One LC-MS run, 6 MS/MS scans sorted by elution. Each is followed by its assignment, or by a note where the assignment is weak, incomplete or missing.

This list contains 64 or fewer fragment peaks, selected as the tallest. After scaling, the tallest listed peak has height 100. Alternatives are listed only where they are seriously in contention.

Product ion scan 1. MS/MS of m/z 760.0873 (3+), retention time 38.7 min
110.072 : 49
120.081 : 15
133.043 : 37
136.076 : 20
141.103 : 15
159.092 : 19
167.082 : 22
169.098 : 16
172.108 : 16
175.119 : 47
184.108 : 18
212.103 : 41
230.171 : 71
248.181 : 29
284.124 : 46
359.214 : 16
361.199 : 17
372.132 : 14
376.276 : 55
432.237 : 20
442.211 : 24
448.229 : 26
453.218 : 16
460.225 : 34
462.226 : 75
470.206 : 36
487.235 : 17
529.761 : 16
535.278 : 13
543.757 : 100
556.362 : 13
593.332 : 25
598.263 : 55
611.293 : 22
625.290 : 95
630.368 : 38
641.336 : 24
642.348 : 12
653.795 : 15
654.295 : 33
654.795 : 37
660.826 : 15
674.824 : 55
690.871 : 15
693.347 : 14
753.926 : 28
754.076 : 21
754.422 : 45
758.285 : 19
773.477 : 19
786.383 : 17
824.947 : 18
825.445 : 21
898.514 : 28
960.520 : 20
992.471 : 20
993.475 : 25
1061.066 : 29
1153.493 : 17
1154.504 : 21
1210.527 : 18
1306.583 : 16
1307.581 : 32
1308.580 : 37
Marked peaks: none made
Proposed peptide: none found
Precursor neutral mass: 2277.240 Da

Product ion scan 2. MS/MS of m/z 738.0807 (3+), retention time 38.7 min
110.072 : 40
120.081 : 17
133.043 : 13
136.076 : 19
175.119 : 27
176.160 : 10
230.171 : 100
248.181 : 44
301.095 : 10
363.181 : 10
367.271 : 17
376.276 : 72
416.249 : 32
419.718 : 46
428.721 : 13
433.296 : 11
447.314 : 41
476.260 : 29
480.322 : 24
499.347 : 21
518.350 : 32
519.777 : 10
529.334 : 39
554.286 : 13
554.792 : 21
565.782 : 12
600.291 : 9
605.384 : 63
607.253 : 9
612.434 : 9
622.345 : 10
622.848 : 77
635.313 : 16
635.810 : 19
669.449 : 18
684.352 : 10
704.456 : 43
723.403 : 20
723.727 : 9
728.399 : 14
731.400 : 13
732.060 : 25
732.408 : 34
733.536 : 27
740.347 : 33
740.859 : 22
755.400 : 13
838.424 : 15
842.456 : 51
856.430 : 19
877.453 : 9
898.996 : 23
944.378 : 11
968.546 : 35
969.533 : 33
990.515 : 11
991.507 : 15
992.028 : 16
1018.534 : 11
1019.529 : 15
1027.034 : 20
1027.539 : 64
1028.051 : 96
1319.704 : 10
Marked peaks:
| m/z | ion |
|---|---|
| 376.276 | y1 |
| 733.536 | y2 |
| 367.271 | y2(2+) |
| 622.848 | y7(2+) |
| 842.456 | y11(2+) |
| 898.996 | y12(2+) |
| 416.249 | b1 |
| 529.334 | b2 |
| 968.546 | b6 |
| 732.408 | parent-NH3(3+) |
| 230.171 | tag ion |
Proposed peptide: [TMT6plex]-WLPVQDSGTEDK[TMT6plex]K[TMT6plex] + a sodium ion in place of a proton (+21.982 Da) (site open) - tentative, 40%
Precursor neutral mass: 2211.220 Da

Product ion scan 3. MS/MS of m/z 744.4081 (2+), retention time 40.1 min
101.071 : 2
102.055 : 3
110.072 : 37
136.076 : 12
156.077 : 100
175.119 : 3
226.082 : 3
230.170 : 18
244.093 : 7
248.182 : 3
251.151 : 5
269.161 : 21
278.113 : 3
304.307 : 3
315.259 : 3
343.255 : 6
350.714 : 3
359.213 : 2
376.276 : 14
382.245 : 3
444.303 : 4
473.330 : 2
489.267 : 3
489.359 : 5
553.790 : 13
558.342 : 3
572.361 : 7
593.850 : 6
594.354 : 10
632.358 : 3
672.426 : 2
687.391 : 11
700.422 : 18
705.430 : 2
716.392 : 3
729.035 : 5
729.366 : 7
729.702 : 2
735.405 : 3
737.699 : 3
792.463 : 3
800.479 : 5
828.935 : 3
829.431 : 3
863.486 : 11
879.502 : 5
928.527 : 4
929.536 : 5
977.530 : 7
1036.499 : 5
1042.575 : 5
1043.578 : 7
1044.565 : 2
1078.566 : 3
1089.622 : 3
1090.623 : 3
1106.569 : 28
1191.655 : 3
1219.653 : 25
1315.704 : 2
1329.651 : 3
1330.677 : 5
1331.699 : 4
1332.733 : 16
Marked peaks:
| m/z | ion |
|---|---|
| 156.077 | y1 |
| 269.161 | y2 |
| 382.245 | y3 |
| 343.255 | b1 |
| 444.303 | b2 |
| 572.361 | b3 |
| 700.422 | b4 |
| 863.486 | b5 |
| 977.530 | b6 |
| 1106.569 | b7 |
| 1219.653 | b8 |
| 1332.733 | b9 |
| 251.151 | y2-H2O |
| 1315.704 | b9-NH3 |
| 315.259 | a1 |
| 672.426 | a4 |
| 1191.655 | a8 |
| 735.405 | parent-H2O(2+) |
| 226.082 | NE-H2O internal |
| 244.093 | NE internal |
| 278.113 | YN internal |
| 101.071 | Q immonium |
| 102.055 | E immonium |
| 110.072 | H immonium |
| 136.076 | Y immonium |
| 230.170 | tag ion |
Proposed peptide: [TMT6plex]-LTQQYNELLH - firm, 99%
Intensity explained: 67%
Precursor neutral mass: 1486.802 Da
Cleavage: one end was not made by the enzyme
Stretches of unproven order: none

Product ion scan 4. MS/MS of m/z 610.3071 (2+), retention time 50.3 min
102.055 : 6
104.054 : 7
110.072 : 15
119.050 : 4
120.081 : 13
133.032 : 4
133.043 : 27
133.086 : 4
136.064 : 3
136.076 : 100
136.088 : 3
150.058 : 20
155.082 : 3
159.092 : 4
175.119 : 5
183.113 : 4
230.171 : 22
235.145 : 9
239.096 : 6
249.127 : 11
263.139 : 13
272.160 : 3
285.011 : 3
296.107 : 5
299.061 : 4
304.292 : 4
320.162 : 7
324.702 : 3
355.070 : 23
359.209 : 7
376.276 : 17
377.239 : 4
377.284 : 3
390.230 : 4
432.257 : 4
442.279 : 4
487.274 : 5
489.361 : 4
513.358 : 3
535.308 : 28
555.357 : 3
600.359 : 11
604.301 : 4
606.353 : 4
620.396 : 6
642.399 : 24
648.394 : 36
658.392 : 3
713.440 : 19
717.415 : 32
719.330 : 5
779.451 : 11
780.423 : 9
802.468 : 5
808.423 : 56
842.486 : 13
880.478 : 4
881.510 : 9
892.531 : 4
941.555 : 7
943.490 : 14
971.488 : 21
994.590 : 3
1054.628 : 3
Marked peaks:
| m/z | ion |
|---|---|
| 150.058 | y1 |
| 249.127 | y2 |
| 377.239 | b1 |
| 535.308 | b3 |
| 648.394 | b4 |
| 808.423 | b5 |
| 971.488 | b6 |
| 620.396 | a4 |
| 780.423 | a5 |
| 943.490 | a6 |
| 235.145 | YV-CO internal |
| 263.139 | YV internal |
| 272.160 | GTI internal |
| 104.054 | M immonium |
| 120.081 | F immonium |
| 133.043 | C(cam) immonium |
| 136.076 | Y immonium |
| 230.171 | tag ion |
Proposed peptide: [TMT6plex]-FGTIC[Carbamidomethyl]YVM - firm, 99%
Intensity explained: 55%
Precursor neutral mass: 1218.600 Da
Cleavage: one end was not made by the enzyme
Stretches of unproven order: G2-T3

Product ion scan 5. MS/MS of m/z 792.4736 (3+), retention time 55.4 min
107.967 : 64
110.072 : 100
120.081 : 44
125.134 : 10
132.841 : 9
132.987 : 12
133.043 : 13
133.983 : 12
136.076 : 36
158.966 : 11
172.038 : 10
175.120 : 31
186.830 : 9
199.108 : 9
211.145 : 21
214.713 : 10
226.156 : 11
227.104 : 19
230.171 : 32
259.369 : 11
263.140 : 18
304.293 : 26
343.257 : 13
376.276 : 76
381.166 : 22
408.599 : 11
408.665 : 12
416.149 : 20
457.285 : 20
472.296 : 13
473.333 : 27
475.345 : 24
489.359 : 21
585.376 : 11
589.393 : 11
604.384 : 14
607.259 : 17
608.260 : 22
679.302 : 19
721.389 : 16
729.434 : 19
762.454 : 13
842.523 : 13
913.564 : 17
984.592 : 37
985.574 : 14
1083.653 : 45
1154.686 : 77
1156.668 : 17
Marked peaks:
| m/z | ion |
|---|---|
| 175.120 | y1 |
| 1154.686 | y10 |
| 472.296 | b2 |
| 585.376 | b3 |
| 729.434 | b5 |
| 842.523 | b6 |
| 913.564 | b7 |
| 984.592 | b8 |
| 1083.653 | b9 |
| 110.072 | H immonium |
| 230.171 | tag ion |
Proposed peptide: [TMT6plex]-ELLGSIAAVHPEIISVLLDR with an M+1 precursor - fair, 80%
Precursor neutral mass: 2374.399 Da (M+1 peak)

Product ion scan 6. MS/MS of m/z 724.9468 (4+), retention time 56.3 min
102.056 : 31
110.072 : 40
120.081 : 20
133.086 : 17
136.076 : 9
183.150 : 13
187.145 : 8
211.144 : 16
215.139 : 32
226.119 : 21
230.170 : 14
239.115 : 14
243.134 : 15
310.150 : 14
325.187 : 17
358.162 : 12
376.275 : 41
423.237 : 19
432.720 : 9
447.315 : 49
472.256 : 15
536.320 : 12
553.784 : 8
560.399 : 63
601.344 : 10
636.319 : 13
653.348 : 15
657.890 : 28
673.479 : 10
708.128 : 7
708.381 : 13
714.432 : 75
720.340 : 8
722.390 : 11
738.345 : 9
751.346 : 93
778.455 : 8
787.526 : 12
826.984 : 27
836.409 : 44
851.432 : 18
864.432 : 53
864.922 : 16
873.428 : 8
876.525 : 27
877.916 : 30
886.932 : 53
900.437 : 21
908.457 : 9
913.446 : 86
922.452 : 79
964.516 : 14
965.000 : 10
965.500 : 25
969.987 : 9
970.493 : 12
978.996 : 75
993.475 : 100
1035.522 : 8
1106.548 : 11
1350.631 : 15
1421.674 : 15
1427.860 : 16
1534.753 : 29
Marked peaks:
| m/z | ion |
|---|---|
| 376.275 | y1 |
| 447.315 | y2 |
| 560.399 | y3 |
| 673.479 | y4 |
| 787.526 | y5 |
| 601.344 | b6(2+) |
| 657.890 | b7(2+) |
| 1427.860 | b8 |
| 714.432 | b8(2+) |
| 826.984 | b10(2+) |
| 876.525 | b11(2+) |
| 472.256 | b4-NH3(2+) |
| 325.187 | PQV internal |
| 102.056 | E immonium |
| 120.081 | F immonium |
| 230.170 | tag ion |
Proposed peptide: [TMT6plex]-DEK[TMT6plex]EQLIIPQVPLFNILAK[TMT6plex] with an M+1 precursor - firm, 99%
Intensity explained: 28%
Precursor neutral mass: 2895.758 Da (M+1 peak)
Stretches of unproven order: D1-L6, P9-Q10, P12-F14

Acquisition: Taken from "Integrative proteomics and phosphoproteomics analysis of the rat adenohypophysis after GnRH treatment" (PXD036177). Origin (species): Rattus norvegicus. Experimental condition: material: adenohypophysis; multiplexed conditions: negative control and GnRH (gonadorelin) treated. Cleaved with trypsin. Instrument used: Q Exactive HF. Fragmentation used: HCD.